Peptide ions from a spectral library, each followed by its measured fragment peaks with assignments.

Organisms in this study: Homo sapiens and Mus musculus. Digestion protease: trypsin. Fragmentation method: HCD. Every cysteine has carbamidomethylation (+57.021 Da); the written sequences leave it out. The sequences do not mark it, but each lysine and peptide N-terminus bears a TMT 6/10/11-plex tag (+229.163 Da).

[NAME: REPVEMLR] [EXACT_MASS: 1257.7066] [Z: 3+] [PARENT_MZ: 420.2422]
m/z;int [%];annotation
110.071;22;
116.070;9;
158.092;15;y1-NH3+
169.133;10;
171.138;7;
175.119;100;y1+
184.072;6;
185.115;6;
188.159;6;
193.639;36;b1++
213.637;7;
214.640;10;
217.137;8;
230.170;44;cleaved tag
233.096;6;
244.163;77;
247.196;10;
248.181;33;
255.146;11;
258.161;12;b2++
261.090;8;
271.177;14;y2-NH3+
272.172;25;
273.212;7;
287.191;6;
288.203;7;y2+
301.207;9;
317.203;10;
326.171;10;internal EPV
331.218;24;
342.224;21;
344.250;8;
351.215;8;
352.200;9;
356.221;9;b4++
369.227;68;
374.260;16;
376.275;11;
402.255;85;
406.745;18;
433.298;11;
447.239;6;
470.291;16;
472.266;7;
473.325;10;
482.308;18;
486.264;12;b6++
489.789;10;
498.288;79;b2-NH3+
501.323;29;
530.277;12;y4-H2O+
534.340;6;
543.302;6;
548.287;49;y4+
551.298;9;
551.804;19;
570.346;16;
595.339;8;b3-NH3+
597.331;6;
647.354;15;y5+
685.371;14;
717.341;21;
744.407;28;y6+
840.477;11;b5+
Conf.: firm, 99%

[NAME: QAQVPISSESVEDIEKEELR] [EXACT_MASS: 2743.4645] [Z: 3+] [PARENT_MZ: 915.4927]
m/z;int [%];annotation
110.071;6;
175.119;32;y1+
175.155;10;
178.305;7;
183.149;16;internal PI-CO
188.159;9;
200.102;16;internal AQ
211.144;12;internal PI
230.169;78;cleaved tag
235.118;21;
257.866;9;
276.100;9;
288.202;39;y2+
298.175;10;internal PIS
330.233;27;a1+
358.228;49;b1+
371.191;16;
376.274;34;
429.264;36;b2+
529.329;21;a3+
537.192;21;
557.323;100;b3+
573.340;18;y7++
628.393;18;a4+
630.849;10;y8++
656.392;100;b4+
691.405;9;
788.921;17;
866.532;12;b6+
925.517;11;
974.498;11;
1036.548;11;
1045.047;12;y16++
1045.537;32;
1088.583;14;
1145.669;14;y7+
1260.694;10;y8+
1296.168;12;
1575.814;15;
1600.828;12;
1675.869;9;
1934.972;13;
Conf.: firm, 99%

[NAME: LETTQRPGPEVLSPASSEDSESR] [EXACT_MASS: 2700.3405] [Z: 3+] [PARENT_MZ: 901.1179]
m/z;int [%];annotation
149.293;12;
158.092;14;y1-NH3+
175.118;42;y1+
217.082;8;internal SE
227.102;16;internal PE
230.169;86;cleaved tag
232.139;10;
245.125;15;y2-NH3+
256.128;11;internal SPA
262.150;78;y2+
315.259;17;a1+
343.254;22;b1+
359.212;9;
376.274;23;
381.177;21;internal PGPE
465.781;9;
472.295;27;b2+
478.224;100;y4+
479.777;21;b6++
587.234;11;
593.250;16;y5+
655.871;13;
669.861;39;b10++
674.388;13;b4+
719.400;23;b11++
775.937;22;b12++
801.470;10;
802.456;12;b5+
805.460;14;
819.453;53;b13++
886.778;11;
890.011;8;
895.435;11;parent-NH3+++
896.357;11;y8+
903.493;19;b15++
913.521;13;
916.493;24;
941.520;34;b6-NH3+
947.005;13;b16++
958.547;9;b6+
990.521;9;b17++
1047.412;10;y10-NH3+
1056.941;9;
1064.445;47;y10+
1077.094;9;
1095.594;16;b8-NH3+
1112.563;42;b19++
1115.514;19;y21++
1115.989;9;
1151.475;34;y11+
1180.059;13;y22++
1180.545;11;
1220.615;9;b21++
1237.101;19;
1264.101;18;b22++
1264.568;29;y12+
1265.590;18;
1272.101;15;
1272.607;51;
1363.626;16;y13+
1364.648;14;
1522.869;12;
1743.792;25;y17+
1744.761;12;
Conf.: firm, 99%

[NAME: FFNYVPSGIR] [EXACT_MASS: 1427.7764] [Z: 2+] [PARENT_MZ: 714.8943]
m/z;int [%];annotation
110.071;3;
120.080;6;imm. F
136.075;9;imm. Y
158.091;4;y1-NH3+
173.148;4;
175.118;33;y1+
175.155;4;
176.160;6;
178.307;5;
188.159;8;
200.367;3;
224.103;4;internal PSG-H2O
230.145;7;
230.169;100;cleaved tag
242.113;7;internal PSG
248.180;6;
262.118;6;internal FN
271.177;4;y2-NH3+
327.201;9;
328.198;4;y3-NH3+
343.253;5;
349.242;26;a1+
355.195;9;internal PSGI
376.274;35;
377.237;49;b1+
377.283;6;
490.325;7;
491.301;4;
512.281;27;y5-NH3+
524.303;12;b2+
529.306;21;y5+
569.416;5;
578.332;9;
579.326;5;
604.364;8;
628.375;7;y6+
638.348;34;b3+
682.925;4;
705.438;4;
705.888;5;parent-H2O++
706.389;13;
724.427;6;
751.430;6;
752.432;10;
773.419;17;y7-H2O+
791.438;11;y7+
801.409;44;b4+
825.468;5;
851.505;8;
872.447;5;
900.474;41;b5+
905.477;13;y8+
912.573;5;
938.517;9;
939.513;9;
1000.906;5;
1052.559;33;y9+
1199.621;19;
1202.226;5;
1254.664;10;b9+
1256.656;6;
1270.666;37;
1271.667;60;
1274.668;35;
Conf.: firm, 99%

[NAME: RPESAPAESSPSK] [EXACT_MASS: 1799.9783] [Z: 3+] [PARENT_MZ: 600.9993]
m/z;int [%];annotation
169.096;10;
175.117;44;
230.168;60;cleaved tag
248.180;16;
280.681;43;y3++
286.190;27;
298.137;12;internal PAE
306.686;10;b3++
329.236;13;
343.254;11;
350.709;31;
372.223;10;
376.272;53;y1+
379.706;21;
392.231;12;
393.181;28;
406.227;30;
434.243;16;b6++
434.744;18;b6++ isotope
437.217;72;
444.262;25;
445.259;14;
455.758;16;
463.303;43;y2+
469.764;19;b7++
470.262;23;
471.311;15;
504.331;30;
520.286;12;
520.789;22;
523.282;24;
534.283;42;b8++
534.784;49;b8++ isotope
544.314;16;
552.338;12;
560.355;76;y3+
564.307;10;
568.795;20;b9-H2O++
569.296;40;
571.316;11;
571.817;12;
577.802;13;b9++
578.300;29;
578.803;100;
583.811;11;
592.326;97;
607.823;13;
612.813;11;
613.309;19;
621.817;15;
632.383;21;
647.382;22;y4+
672.372;17;
683.385;12;
734.416;24;y5+
753.403;15;b5-NH3+
770.425;18;b5+
785.352;10;
800.423;17;
822.432;12;
822.920;24;
910.514;10;
911.465;14;
928.485;19;
Conf.: firm, 99%